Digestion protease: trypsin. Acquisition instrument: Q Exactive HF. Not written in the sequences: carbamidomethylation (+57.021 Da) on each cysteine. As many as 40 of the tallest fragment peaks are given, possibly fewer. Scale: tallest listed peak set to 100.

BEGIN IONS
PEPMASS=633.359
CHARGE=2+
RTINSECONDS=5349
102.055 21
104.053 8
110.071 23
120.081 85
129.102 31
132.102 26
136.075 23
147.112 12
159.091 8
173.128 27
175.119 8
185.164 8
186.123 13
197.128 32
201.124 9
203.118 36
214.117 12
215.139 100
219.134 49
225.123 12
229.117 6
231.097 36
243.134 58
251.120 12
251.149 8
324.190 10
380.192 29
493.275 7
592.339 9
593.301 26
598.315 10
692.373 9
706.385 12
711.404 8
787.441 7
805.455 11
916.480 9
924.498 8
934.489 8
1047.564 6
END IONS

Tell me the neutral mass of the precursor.
1264.703 Da, from (m/z − 1.00728) × 2.

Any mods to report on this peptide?
Modifications to report: none.

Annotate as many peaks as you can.
a1 = 102.055, H immonium = 110.071, y1 = 132.102, int VN-CO = 186.123, y2-H2O = 201.124, int VN = 214.117, a2 = 215.139, y2 = 219.134, b2-H2O = 225.123, b2 = 243.134, int LH = 251.149, b3-H2O = 324.190, int LHE = 380.192, int LHEL = 493.275, y5 = 598.315, y6 = 711.404, b7-H2O = 787.441, b7 = 805.455, b8-H2O = 916.480, y8 = 924.498, b8 = 934.489, b9 = 1047.564

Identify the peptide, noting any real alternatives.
{"ELVNVLHELSI": "99%"}